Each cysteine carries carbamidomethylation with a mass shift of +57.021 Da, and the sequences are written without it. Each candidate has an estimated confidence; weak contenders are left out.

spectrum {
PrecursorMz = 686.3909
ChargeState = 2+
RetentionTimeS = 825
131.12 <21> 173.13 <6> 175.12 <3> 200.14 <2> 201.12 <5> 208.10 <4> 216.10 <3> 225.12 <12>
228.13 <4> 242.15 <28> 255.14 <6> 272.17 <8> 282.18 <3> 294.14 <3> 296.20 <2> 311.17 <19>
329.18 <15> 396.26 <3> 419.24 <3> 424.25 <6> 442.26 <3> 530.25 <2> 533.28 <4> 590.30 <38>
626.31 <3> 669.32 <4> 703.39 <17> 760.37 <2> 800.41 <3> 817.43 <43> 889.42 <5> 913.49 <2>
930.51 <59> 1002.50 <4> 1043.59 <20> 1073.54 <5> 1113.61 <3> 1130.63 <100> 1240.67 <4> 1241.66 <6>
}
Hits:
1) LQSILNIGNFPR 0.99
Modifications: none
Formula: C62H102N18O17
Monoisotopic mass: 1370.7670 Da
Error: +0.2 ppm
Bond coverage: 10 of 11
Residues the ladder does not order: L1-Q2
Fragment matches: 175.12: y1 | 272.17: y2 | 419.24: y3 | 533.28: y4 | 590.30: y5 | 703.39: y6 | 817.43: y7 | 930.51: y8 | 1043.59: y9 | 1130.63: y10 | 242.15: b2 | 329.18: b3 | 442.26: b4 | 255.14: y2-NH3 | 800.41: y7-NH3 | 913.49: y8-NH3 | 1240.67: y11-H2O | 1241.66: y11-NH3 | 225.12: b2-NH3 | 311.17: b3-H2O | 424.25: b4-H2O | 173.13: int. SI-CO | 200.14: int. LN-CO | 201.12: int. SI | 216.10: int. QS | 228.13: int. LN

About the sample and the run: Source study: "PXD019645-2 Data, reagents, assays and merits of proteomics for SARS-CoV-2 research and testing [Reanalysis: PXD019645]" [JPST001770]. Protease used: trypsin. Mass spectrometer used: Orbitrap Fusion Lumos.